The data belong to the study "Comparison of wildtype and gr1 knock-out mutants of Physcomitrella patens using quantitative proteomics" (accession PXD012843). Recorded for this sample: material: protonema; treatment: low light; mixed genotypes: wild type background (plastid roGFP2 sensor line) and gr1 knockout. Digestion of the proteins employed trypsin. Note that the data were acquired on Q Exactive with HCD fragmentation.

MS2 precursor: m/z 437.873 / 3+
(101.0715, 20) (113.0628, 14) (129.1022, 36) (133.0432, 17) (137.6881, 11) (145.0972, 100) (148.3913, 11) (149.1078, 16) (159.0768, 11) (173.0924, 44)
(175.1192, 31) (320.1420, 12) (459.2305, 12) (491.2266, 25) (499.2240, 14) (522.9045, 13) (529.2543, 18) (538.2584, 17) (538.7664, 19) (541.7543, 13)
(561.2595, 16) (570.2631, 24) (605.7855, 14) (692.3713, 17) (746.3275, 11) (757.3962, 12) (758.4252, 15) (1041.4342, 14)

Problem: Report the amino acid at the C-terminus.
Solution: That is arginine (R).

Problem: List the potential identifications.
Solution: TAGTC[Carbamidomethyl]EEM[Oxidation]IKR
Chance of being right: 99%

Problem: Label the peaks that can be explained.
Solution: 133.0432 immonium C(cam); 145.0972 a2; 159.0768 int. GT; 173.0924 b2; 175.1192 y1; 459.2305 y7-CH4SO++; 491.2266 y7++; 541.7543 y8++; 561.2595 y9-H2O++; 570.2631 y9++; 605.7855 y10++; 692.3713 y5

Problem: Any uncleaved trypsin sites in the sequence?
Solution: Missed cleavage count: 1; located after K10.

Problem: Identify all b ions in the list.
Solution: b2.

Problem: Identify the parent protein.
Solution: Ribulose bisphosphate carboxylase large chain (rbcL, P34915), residues 243 to 253.